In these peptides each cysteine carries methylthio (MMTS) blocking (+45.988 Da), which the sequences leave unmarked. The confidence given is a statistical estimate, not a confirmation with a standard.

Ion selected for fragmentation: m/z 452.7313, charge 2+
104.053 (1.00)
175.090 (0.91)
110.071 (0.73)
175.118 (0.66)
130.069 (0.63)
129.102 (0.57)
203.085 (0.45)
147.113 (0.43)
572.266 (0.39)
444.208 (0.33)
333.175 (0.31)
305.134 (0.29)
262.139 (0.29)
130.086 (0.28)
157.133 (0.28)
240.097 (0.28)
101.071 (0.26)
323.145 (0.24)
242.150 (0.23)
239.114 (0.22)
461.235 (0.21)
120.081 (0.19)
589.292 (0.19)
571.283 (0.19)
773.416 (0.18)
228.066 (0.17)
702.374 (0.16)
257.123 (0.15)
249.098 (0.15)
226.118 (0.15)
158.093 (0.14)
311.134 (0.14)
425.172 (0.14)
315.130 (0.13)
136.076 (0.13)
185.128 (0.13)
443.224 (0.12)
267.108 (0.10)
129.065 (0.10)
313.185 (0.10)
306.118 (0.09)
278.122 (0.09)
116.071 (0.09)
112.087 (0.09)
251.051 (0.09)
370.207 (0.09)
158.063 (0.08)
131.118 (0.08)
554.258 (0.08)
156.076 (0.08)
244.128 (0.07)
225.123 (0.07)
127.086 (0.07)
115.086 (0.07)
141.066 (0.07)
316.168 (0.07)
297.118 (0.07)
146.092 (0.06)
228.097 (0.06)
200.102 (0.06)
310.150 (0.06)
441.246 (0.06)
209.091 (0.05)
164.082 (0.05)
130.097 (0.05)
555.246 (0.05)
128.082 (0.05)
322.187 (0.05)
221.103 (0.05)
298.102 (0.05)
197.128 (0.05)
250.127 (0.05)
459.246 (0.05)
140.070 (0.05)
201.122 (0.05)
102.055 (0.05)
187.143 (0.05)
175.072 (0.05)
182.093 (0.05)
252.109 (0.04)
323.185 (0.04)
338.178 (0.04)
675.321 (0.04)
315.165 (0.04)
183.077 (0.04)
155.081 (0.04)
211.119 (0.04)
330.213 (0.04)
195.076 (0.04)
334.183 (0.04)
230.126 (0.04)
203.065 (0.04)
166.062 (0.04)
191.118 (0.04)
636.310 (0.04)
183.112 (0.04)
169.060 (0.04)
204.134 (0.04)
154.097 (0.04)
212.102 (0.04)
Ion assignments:
mz,ion
101.071,Q immonium
104.053,M immonium
129.102,y1-H2O
130.086,y1-NH3
147.113,y1
175.090,a2
203.085,b2
244.128,y2-H2O
262.139,y2
313.185,internal-AIQ
315.130,internal-QAD
315.165,y3-H2O
316.168,b3
333.175,y3
370.207,internal-IQQ
441.246,internal-AIQQ
443.224,y4-H2O
444.208,y4-NH3
461.235,y4
571.283,y5-H2O
572.266,y5-NH3
589.292,y5
702.374,y6
773.416,y7
Suggested sequence: MAIQQADK
Est. probability: 99%
Mods: none
Theoretical neutral mass: 903.4484 Da
Error: -0.4 ppm
Matched intensity: 45%
Bonds covered: 7 of 7
Protein: N-alpha-acetyltransferase 25, NatB auxiliary subunit (NAA25, Q14CX7)
Precursor neutral mass: 903.448 Da

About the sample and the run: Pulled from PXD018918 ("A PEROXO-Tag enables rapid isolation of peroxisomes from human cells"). The sample is from Homo sapiens. The study introduces a peroxisome-targeted 3XHA epitope tag (PEROXO-Tag) and an anti-HA immunoprecipitation workflow for rapid isolation of peroxisomes from HEK293T cells, characterised by proteomics. The sample: strain: HEK293T; material: whole-cell lysate; extract: none (whole-cell digest); pool: Control-PEROXO and HA-PEROXO cells combined, high pH fractionated. enzyme=trypsin. Run on Q Exactive HF-X.